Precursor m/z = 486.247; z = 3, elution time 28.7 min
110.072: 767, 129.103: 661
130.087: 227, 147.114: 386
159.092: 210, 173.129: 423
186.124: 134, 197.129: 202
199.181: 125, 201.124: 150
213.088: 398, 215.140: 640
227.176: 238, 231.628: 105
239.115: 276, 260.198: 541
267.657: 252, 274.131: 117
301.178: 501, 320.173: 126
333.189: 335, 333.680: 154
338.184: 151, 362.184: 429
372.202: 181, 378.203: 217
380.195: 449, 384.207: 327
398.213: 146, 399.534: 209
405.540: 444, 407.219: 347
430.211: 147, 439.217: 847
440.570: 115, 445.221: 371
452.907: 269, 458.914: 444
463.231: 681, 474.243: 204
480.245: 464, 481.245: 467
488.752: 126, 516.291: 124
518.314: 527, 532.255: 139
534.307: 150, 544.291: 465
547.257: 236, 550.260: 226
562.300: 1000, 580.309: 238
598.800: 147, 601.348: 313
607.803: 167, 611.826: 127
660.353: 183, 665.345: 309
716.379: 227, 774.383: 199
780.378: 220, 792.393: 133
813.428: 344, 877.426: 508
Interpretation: EIHTVPDM(ox)GKWK
Est. probability: 99%
Modifications: oxidation on M8; Chemical formula: C65H101N17O19S; Theoretical neutral mass: 1455.7180 Da; Bonds covered: 9 of 11; Organism: Homo sapiens; Order taken from the database: E1-I2, G9-K10
Ions assigned: 110.07 immonium H, 129.10 y1-H2O, 130.09 y1-NH3, 147.11 y1, 159.09 immonium W, 173.13 internal TV-CO, 186.12 internal GK, 197.13 internal VP, 201.12 internal TV, 213.09 internal PD, 215.14 a2, 239.12 internal HT, 320.17 internal HTV-H2O, 333.19 y2, 338.18 internal HTV, 362.18 b3-H2O, 380.20 b3, 405.54 y10^3, 407.22 y7-CH4SO^2, 430.21 y7-H2O^2, 439.22 y7^2, 463.23 b4-H2O, 480.25 parent-H2O^3, 481.25 b4, 488.75 y8^2, 518.31 y4, 562.30 b5-H2O, 580.31 b5, 598.80 y10-H2O^2, 601.35 y5-CH4SO, 607.80 y10^2, 665.35 y5, 716.38 y6-CH4SO, 774.38 b7-H2O, 780.38 y6, 792.39 b7, 813.43 y7-CH4SO, 877.43 y7

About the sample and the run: Sample species: Homo sapiens. Digestion enzyme: trypsin. The fragmentation method was HCD.